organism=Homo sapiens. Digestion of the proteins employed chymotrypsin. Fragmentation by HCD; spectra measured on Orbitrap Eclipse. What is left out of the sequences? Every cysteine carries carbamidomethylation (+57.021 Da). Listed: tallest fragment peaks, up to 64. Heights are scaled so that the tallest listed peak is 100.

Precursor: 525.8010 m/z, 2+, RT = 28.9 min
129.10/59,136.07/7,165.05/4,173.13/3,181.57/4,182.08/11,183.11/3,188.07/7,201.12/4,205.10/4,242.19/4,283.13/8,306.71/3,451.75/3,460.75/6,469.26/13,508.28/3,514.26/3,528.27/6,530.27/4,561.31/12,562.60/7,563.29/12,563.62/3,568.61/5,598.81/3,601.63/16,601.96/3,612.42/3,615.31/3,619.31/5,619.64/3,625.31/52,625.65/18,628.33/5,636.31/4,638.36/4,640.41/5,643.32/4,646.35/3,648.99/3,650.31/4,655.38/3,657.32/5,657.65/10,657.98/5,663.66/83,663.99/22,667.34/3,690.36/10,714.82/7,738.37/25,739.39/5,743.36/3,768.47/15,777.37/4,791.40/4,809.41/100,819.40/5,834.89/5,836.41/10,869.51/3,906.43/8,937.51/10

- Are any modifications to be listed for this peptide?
  None to report.

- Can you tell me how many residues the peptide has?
  9 amino acid residues.

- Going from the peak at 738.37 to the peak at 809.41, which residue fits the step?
  The gap equals 71.04 and corresponds to alanine (A), which has a residue mass of 71.04.

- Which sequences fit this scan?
  LKAARLDTY
How sure: firm

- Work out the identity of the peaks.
  136.07 -> imm Y; 182.08 -> y1; 242.19 -> b2; 283.13 -> y2; 460.75 -> y8-NH3++; 469.26 -> y8++; 650.31 -> y5-NH3; 667.34 -> y5; 738.37 -> y6; 768.47 -> b7; 791.40 -> y7-H2O; 809.41 -> y7; 869.51 -> b8; 937.51 -> y8
Likely co-fragmented peptide: IDGQGRPRTSQSEETRVW (4+, m/z 526.27): 205.10 -> y1; 561.31 -> y4; 690.36 -> y5; 819.40 -> y6; 906.43 -> y7